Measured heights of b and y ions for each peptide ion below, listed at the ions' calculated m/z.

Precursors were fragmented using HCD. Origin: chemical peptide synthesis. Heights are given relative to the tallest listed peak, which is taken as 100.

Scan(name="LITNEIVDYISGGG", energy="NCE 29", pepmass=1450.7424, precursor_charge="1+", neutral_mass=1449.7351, moz=np.array([227.175,277.114,328.223,571.309,684.393,783.461,898.488,1061.551,1174.635]), RelativeIntensity=np.array([8,7,8,100,52,18,58,54,9]), annotation=["b2","y4","b3","b5","b6","b7","b8","b9","b10"])

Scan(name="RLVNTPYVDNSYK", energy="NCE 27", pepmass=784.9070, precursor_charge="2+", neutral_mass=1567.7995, moz=np.array([147.113,310.176,511.251,584.352,626.278,630.323,943.536,1058.563,1259.638,1422.701]), RelativeIntensity=np.array([33,67,100,33,33,33,67,100,33,33]), annotation=["y1","y2","y4","b5","y5","b11^2","b8","b9","b11","b12"])

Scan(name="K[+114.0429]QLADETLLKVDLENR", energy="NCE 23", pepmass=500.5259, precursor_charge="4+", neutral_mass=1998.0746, moz=np.array([175.119,186.106,242.648,266.148,278.166,289.162,335.680,367.221,371.204,400.201,400.903,418.204,437.243,443.917,450.725,482.260,484.288,493.785,507.267,531.289,543.633,550.327,555.325,600.851,646.315,665.372,670.352,722.886,734.904,745.384,758.404,799.394,814.946,873.479,900.442]), RelativeIntensity=np.array([2,2,4,3,11,8,7,10,22,13,11,11,16,2,10,11,28,85,3,8,5,80,20,100,9,24,29,58,10,17,23,22,8,3,12]), annotation=["y1","b2^2","b3^2","y4^2","b4^2","y2","b5^2","y9^3","b2","b6^2","y10^3","y3","y7^2","y11^3","b7^2","y12^3","b3","y8^2","b8^2","y4","y14^3","y9^2","b4","y10^2","y5","y11^2","b5","y12^2","b12^2","y6","y13^2","b6","y14^2","y7","b7"])